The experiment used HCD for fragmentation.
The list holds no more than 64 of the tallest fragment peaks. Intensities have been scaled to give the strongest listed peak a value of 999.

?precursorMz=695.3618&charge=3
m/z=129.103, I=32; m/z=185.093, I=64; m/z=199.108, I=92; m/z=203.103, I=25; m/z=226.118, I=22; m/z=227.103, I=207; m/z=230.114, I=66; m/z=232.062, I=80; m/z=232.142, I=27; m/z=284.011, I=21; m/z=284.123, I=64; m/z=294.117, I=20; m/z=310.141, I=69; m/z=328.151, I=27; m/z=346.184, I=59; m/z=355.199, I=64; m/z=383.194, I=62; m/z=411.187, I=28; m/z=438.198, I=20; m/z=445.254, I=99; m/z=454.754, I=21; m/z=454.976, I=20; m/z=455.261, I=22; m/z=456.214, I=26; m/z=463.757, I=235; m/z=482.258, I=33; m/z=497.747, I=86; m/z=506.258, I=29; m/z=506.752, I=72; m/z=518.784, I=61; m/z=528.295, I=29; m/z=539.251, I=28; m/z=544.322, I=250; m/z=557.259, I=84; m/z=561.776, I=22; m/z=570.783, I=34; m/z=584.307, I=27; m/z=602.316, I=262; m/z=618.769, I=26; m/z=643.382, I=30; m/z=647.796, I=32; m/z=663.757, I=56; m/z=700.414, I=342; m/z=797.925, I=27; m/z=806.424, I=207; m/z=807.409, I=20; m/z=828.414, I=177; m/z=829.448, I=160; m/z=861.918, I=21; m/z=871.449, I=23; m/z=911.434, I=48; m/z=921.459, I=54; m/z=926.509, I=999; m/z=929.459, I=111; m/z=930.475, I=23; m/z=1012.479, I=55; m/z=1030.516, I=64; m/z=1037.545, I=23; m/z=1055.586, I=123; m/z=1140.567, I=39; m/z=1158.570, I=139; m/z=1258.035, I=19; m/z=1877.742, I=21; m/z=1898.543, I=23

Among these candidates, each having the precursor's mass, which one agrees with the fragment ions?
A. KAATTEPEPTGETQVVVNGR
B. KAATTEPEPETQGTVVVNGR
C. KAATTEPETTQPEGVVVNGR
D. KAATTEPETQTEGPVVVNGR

Option C.

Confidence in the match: very strong
Marked peaks:
ion	m/z
int(TT-H2O)	185.09
int(EP-CO)	199.11
int(TT)	203.10
int(QP)	226.12
int(EP)	227.10
int(TQ)	230.11
y2	232.14
int(PEG)	284.12
int(TEP-H2O)	310.14
int(TEP)	328.15
y3	346.18
b4-NH3	355.20
int(PEGV)	383.19
y4	445.25
y9-H2O 2+	454.75
b5-H2O	455.26
int(TQPE)	456.21
y9 2+	463.76
b10-H2O 2+	506.75
y10-H2O 2+	518.78
y5	544.32
int(PETTQ)	557.26
b11-H2O 2+	570.78
b6-H2O	584.31
b6	602.32
y7	700.41
b8	828.41
y8	829.45
y9	926.51
b9	929.46
b10	1030.52
y10-NH3	1037.55
b11-H2O	1140.57
b11	1158.57